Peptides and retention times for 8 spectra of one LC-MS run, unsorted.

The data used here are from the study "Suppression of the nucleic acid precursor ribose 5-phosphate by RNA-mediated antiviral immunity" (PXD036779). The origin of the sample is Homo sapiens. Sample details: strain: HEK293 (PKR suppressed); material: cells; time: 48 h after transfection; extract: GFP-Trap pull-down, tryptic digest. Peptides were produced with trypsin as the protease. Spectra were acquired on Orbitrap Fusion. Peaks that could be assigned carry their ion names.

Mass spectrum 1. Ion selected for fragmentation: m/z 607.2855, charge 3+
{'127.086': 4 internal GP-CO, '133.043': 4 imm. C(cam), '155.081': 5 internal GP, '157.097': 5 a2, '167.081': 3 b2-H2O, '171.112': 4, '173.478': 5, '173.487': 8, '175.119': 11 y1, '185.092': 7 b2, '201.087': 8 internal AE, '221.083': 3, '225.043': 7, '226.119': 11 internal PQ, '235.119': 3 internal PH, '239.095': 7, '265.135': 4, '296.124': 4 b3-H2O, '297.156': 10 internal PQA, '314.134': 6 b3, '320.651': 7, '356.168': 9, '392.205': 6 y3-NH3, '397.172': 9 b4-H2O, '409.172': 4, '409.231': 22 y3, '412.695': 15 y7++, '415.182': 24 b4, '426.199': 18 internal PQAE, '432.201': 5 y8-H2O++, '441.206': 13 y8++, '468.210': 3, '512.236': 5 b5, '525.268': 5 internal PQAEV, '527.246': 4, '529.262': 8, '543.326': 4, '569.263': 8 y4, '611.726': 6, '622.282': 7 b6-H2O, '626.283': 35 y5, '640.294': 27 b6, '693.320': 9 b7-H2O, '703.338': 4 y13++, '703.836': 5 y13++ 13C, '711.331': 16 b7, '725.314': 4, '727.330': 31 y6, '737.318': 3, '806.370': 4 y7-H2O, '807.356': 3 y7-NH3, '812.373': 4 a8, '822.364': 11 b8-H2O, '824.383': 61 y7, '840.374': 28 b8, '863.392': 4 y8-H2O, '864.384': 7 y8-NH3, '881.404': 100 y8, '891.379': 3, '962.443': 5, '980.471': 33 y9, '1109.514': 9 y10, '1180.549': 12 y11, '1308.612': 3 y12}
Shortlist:
1) PSETPQAEVGPTGC(+57.02)PHR [99%]
Eluted at 27.5 min

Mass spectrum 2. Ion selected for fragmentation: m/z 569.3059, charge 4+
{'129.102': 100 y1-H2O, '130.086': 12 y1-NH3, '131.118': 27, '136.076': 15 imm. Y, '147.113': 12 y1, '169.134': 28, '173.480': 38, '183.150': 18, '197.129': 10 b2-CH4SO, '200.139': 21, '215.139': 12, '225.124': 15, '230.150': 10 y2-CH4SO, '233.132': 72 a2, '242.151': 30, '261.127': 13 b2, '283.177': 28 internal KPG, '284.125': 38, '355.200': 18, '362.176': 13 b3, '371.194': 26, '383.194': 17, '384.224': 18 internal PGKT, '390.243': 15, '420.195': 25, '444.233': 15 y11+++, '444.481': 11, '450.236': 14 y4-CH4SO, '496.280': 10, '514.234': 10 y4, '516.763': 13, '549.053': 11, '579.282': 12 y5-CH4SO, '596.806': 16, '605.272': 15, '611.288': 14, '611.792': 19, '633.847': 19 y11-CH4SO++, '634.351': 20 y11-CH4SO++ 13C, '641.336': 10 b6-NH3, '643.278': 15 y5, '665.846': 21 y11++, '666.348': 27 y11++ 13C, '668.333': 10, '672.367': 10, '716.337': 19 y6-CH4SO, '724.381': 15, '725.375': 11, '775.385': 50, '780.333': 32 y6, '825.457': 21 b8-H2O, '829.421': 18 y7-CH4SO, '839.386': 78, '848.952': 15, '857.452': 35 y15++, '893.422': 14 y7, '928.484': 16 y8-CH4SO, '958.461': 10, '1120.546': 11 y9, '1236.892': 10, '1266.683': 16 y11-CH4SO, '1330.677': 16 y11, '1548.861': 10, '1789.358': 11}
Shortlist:
1) M(+15.99)ITAKPGKTPIQVLHEYGM(+15.99)K [99%]
Eluted at 41.9 min

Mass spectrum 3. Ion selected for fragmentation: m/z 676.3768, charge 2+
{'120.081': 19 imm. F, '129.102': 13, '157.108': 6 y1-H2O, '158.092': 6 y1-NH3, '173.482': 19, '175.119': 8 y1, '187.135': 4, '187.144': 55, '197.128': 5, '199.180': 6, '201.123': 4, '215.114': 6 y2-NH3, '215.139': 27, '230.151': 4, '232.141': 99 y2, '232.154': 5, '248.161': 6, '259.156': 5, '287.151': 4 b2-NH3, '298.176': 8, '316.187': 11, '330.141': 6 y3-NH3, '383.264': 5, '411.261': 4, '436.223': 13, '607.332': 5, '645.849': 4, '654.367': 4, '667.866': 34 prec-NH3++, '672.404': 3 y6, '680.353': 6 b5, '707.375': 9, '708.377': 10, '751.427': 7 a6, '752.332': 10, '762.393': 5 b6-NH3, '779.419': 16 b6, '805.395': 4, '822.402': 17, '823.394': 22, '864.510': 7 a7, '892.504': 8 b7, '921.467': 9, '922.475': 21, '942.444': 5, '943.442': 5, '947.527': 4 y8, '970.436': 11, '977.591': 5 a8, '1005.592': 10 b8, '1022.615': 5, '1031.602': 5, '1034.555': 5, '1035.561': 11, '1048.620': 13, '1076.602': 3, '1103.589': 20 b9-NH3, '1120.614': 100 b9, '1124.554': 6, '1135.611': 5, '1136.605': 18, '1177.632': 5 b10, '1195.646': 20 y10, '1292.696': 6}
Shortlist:
1) RFTFQVIIDGR [99%]
Eluted at 68.0 min

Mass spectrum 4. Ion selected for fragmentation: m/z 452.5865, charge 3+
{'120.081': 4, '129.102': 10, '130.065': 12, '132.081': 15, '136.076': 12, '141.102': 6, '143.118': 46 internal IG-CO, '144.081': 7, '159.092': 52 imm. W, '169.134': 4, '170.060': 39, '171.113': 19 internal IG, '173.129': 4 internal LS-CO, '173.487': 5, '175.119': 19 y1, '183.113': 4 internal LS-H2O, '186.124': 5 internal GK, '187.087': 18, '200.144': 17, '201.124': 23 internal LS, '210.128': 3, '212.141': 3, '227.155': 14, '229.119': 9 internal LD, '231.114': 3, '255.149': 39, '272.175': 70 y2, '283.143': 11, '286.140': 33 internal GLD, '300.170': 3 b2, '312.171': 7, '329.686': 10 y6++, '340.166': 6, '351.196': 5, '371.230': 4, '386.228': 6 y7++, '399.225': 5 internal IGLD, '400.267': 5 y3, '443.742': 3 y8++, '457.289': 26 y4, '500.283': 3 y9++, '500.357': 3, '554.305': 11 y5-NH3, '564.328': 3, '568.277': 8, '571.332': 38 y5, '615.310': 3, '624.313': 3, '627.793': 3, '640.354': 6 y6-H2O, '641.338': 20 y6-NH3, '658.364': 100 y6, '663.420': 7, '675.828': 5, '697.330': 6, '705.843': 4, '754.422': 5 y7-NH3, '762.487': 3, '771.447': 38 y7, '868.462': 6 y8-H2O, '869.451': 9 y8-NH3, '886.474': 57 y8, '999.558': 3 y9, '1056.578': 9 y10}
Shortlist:
1) WIGLDLSNGKPR [99%]
Eluted at 55.1 min

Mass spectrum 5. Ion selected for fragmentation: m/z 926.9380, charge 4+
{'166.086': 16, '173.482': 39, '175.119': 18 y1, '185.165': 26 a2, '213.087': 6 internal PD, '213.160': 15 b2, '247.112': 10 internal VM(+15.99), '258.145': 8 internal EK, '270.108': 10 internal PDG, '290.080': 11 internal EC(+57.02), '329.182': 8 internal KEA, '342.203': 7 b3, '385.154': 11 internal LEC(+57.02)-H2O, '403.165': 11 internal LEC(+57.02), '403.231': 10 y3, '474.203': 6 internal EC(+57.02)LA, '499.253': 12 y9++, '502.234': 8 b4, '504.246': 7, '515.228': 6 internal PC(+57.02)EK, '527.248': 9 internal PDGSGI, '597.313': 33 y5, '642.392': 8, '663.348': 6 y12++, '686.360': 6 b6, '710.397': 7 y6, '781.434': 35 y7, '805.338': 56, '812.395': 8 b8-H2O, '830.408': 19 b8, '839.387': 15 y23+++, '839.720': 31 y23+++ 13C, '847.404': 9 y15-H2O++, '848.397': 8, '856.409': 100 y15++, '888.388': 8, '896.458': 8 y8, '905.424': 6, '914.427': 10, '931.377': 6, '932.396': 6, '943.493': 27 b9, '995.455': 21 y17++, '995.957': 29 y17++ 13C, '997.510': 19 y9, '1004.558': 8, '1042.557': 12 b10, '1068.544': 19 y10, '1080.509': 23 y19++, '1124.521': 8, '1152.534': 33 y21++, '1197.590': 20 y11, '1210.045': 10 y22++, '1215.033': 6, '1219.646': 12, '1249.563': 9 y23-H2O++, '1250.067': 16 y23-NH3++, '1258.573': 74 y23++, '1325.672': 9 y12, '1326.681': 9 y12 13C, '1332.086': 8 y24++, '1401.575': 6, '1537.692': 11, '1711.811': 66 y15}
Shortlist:
1) VLEC(+57.02)LASGIVM(+15.99)PDGSGIYDPC(+57.02)EKEATDAIGHLDR [99%]
Eluted at 79.9 min

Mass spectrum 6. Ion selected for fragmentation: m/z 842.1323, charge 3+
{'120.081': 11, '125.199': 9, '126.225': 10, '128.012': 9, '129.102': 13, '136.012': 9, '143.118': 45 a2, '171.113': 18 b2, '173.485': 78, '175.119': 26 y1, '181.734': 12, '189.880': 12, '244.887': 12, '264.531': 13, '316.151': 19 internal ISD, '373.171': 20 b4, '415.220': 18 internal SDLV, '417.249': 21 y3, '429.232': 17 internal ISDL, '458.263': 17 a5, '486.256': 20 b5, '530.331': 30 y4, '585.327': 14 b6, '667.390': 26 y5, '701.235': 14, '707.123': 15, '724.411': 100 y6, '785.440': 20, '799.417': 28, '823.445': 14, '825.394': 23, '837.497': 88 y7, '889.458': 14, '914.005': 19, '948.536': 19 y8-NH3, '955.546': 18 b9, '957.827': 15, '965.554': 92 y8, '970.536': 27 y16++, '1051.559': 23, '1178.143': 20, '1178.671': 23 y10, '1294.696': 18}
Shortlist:
1) GISDLVLKEYLDNVQLGHILER [99%]
Eluted at 96.2 min

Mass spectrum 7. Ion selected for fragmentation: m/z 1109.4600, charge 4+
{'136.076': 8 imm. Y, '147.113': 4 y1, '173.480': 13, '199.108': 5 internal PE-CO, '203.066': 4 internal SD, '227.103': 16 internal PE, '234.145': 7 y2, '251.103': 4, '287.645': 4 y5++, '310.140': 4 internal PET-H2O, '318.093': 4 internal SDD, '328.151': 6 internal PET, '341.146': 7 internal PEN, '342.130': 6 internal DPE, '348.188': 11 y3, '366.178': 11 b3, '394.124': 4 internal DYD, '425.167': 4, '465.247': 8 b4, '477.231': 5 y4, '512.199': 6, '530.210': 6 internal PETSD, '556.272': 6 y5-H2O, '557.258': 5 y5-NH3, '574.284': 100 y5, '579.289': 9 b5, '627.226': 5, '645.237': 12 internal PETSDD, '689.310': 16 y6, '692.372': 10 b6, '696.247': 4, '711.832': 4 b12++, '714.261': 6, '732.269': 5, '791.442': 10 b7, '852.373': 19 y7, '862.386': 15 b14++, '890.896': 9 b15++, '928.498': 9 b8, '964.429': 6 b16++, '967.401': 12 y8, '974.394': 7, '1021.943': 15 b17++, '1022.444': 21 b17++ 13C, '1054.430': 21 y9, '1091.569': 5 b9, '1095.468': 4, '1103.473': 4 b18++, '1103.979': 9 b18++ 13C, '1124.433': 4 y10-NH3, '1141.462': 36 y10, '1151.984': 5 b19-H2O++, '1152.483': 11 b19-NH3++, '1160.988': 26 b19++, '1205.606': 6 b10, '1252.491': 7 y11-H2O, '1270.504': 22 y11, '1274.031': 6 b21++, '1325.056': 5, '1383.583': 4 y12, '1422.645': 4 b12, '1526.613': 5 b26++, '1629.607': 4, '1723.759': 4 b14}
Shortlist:
1) LDHVNIVHYNGC(+57.02)WDGFDYDPETSDDSLESSDYDPENSK [99%]
Eluted at 79.7 min

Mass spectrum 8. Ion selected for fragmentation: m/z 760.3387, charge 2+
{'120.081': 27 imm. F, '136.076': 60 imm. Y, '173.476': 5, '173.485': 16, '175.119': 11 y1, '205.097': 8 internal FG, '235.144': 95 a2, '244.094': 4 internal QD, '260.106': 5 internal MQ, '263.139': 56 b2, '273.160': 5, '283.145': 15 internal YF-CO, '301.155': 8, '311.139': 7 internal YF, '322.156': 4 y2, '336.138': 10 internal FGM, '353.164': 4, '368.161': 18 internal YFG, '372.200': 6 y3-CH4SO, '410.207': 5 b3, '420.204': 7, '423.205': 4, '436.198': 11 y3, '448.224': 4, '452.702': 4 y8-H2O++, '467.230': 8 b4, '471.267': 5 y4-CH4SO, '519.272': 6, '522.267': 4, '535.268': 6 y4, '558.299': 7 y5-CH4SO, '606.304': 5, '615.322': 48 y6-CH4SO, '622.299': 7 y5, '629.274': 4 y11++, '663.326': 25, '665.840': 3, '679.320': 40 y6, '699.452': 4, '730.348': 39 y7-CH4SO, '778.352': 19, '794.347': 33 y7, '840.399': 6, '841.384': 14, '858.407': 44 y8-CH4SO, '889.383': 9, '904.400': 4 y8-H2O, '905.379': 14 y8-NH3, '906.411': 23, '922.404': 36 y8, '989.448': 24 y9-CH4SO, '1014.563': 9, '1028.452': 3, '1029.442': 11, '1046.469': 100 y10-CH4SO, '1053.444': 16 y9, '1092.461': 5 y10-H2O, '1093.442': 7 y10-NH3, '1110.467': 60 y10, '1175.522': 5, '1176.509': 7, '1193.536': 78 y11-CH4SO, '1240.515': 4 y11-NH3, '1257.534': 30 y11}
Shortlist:
1) VYFGMQDGSVNM(+15.99)R [99%]
Eluted at 54.0 min